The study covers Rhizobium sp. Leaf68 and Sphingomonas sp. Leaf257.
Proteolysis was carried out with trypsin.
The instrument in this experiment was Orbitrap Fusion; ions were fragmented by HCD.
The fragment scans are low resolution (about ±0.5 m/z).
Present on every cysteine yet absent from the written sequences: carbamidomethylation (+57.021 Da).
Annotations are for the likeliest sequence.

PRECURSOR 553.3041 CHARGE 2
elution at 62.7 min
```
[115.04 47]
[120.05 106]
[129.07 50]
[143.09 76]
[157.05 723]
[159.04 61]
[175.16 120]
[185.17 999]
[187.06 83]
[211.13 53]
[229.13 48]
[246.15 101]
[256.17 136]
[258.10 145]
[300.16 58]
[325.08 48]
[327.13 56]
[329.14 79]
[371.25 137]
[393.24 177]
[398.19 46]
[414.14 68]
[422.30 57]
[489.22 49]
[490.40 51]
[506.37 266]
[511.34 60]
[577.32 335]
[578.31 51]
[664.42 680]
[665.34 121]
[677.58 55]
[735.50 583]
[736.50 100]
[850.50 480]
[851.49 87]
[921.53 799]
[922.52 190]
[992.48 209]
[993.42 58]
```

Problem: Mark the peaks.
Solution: 185.17 = b2, 921.53 = y9, 157.05 = a2 or y1-H2O, 664.42 = y6, 735.50 = y7, 850.50 = y8, 577.32 = y5, 506.37 = y4, 992.48 = y10, 922.52 = y9 13C, 393.24 = y3, 371.25 = b4, 256.17 = b3, 665.34 = y6 13C, 175.16 = y1, 120.05 = imm F, 246.15 = y2, 736.50 = y7 13C, 851.49 = y8 13C, 511.34 = b6-H2O, 993.42 = y10 13C, 578.31 = y5 13C, 489.22 = y4-NH3, 229.13 = y2-NH3

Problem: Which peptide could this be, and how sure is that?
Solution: LAADASALFAR [0.99]